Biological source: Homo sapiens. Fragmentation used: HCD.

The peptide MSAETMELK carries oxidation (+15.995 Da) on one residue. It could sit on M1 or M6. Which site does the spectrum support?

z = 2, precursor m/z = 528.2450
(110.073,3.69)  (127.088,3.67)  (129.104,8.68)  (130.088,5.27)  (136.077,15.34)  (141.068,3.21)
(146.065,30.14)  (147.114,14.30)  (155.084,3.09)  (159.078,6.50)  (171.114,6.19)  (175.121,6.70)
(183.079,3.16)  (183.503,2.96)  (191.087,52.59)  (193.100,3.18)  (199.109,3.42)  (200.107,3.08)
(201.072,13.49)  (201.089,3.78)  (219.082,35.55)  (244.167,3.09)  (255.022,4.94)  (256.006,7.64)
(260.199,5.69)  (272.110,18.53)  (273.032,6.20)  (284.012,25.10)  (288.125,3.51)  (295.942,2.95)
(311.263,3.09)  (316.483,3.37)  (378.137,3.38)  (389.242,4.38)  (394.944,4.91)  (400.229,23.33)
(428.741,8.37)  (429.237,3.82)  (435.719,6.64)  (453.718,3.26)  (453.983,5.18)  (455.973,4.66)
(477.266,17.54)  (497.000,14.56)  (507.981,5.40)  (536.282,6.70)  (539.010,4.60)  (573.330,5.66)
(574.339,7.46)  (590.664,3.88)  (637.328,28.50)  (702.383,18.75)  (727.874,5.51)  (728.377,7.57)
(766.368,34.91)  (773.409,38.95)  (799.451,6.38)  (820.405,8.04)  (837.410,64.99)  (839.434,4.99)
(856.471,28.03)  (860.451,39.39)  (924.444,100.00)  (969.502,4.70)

Take b2 at 219.082, y7 at 837.410 and y8 at 924.444: this evidence fits M6 and not M1. The peptide is MSAETM[Oxidation]ELK, with the modification on M6.

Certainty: confident, 99%
Peak annotations: 129.104 y1-H2O, 130.088 y1-NH3, 141.068 int SA-H2O, 147.114 y1, 159.078 int SA, 183.079 int AE-H2O, 191.087 a2, 201.072 b2-H2O, 201.089 int AE, 219.082 b2, 260.199 y2, 272.110 b3-H2O, 378.137 int ETM[Oxidation], 389.242 y3, 453.718 y8-H2O²⁺, 536.282 y4, 573.330 y5-CH4SO, 637.328 y5, 766.368 y6, 773.409 y7-CH4SO, 837.410 y7, 924.444 y8